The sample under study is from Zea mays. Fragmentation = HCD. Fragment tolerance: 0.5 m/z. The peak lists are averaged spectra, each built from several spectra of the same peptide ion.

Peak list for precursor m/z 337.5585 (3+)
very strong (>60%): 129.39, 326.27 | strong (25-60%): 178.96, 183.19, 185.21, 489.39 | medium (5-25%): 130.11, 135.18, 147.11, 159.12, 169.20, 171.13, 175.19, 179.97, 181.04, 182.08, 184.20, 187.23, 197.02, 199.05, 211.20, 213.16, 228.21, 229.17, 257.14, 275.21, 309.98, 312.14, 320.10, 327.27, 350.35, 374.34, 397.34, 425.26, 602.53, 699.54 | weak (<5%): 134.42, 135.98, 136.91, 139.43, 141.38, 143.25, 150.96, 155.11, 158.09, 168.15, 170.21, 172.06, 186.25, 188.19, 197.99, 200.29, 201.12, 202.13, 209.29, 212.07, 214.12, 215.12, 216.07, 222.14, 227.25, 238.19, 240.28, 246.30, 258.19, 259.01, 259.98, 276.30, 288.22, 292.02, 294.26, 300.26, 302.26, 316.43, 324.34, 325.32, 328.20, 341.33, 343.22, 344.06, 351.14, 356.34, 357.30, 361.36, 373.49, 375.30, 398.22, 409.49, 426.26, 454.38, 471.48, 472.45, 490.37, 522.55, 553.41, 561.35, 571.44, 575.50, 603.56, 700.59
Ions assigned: [(147.11, "y1"), (275.21, "y2"), (374.34, "y3"), (489.39, "y4"), (602.53, "y5"), (699.54, "y6"), (350.35, "y6++"), (213.16, "b2"), (130.11, "y1-NH3"), (185.21, "a2"), (375.30, "y3 isotope"), (490.37, "y4 isotope"), (603.56, "y5 isotope"), (700.59, "y6 isotope")]
Best match: LVVPIDVKK (99%)
Modified residues: none
Formula: C48H87N11O12
Monoisotopic mass: 1009.6536 Da
Explained intensity: 29%
Order not shown by the fragments: L1-V2